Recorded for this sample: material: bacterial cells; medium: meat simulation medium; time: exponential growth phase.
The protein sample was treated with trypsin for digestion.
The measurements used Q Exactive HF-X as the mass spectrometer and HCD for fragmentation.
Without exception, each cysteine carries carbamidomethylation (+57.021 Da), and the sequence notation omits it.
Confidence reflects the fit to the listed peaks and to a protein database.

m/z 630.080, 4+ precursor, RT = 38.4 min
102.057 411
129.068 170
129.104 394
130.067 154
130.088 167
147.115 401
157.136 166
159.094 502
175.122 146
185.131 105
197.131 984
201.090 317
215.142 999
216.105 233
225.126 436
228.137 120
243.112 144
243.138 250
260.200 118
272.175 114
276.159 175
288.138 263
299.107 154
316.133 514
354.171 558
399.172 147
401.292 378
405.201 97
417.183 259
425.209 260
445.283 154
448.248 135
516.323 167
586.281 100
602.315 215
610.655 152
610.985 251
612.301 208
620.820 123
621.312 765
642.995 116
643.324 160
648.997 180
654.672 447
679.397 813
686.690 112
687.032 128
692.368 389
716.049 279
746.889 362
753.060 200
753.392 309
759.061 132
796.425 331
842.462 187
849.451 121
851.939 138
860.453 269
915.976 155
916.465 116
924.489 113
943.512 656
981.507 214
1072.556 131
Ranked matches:
1) EIEALNQQVSEKQESLKDTAEK, almost certain, 99%
Intensity explained: 40% | Bonds covered: 11 of 21 | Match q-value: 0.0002 | Neutral mass: 2516.291 Da | Order not shown by the fragments: E1-I2, S10-D18, T19-A20
Fragment annotation: a2 (215.14) | b3-H2O (354.17) | y17³⁺ (654.67) | b2-H2O (225.13) | a1 (102.06) | y1 (147.12) | y1-H2O (129.10) | y18³⁺ (692.37) | y13²⁺ (746.89) | y14²⁺ (796.43) | y19³⁺ (716.05) | y15²⁺ (860.45) | b4-H2O (425.21) | b2 (243.14) | y17²⁺ (981.51) | y2 (276.16) | y1-NH3 (130.09) | y16-NH3²⁺ (915.98) | y15-NH3²⁺ (851.94) | y4 (448.25) | y20³⁺ (759.06) | y16²⁺ (924.49)